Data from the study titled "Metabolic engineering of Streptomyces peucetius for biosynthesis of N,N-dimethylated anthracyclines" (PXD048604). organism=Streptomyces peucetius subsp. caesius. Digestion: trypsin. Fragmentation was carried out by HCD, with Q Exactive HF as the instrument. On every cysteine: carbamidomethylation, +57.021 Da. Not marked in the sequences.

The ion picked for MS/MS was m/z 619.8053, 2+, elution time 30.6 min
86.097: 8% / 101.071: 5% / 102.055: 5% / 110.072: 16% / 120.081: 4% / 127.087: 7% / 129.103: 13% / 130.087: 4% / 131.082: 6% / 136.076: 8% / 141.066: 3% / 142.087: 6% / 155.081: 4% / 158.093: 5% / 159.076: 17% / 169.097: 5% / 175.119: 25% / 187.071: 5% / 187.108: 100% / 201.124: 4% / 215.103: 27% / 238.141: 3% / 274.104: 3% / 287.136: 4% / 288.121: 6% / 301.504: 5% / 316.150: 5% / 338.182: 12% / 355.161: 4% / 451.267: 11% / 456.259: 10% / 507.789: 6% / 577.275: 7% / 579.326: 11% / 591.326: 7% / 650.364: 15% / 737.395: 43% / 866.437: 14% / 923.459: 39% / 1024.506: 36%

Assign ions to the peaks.
imm(L/I) at 86.097; imm(Q) at 101.071; imm(E) at 102.055; internal TG-CO at 131.082; imm(Y) at 136.076; internal TG-H2O at 141.066; y1-NH3 at 158.093; internal TG at 159.076; y1 at 175.119; internal GE at 187.071; a2 at 187.108; internal VT at 201.124; b2 at 215.103; internal GES at 274.104; internal SAQ at 287.136; internal TGE at 288.121; b3 at 316.150; y2 at 338.182; b4-H2O at 355.161; y3 at 451.267; y4 at 579.326; y5 at 650.364; y6 at 737.395; y7 at 866.437; y8 at 923.459; y9 at 1024.506

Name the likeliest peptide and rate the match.
DVTGESAQLYR (almost certain, 99%)

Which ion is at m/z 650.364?
The peak at m/z 650.364 comes from y5, that is, the last 5 residues (AQLYR), charge 1+.

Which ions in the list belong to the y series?
y1, y2, y3, y4, y5, y6, y7, y8 and y9.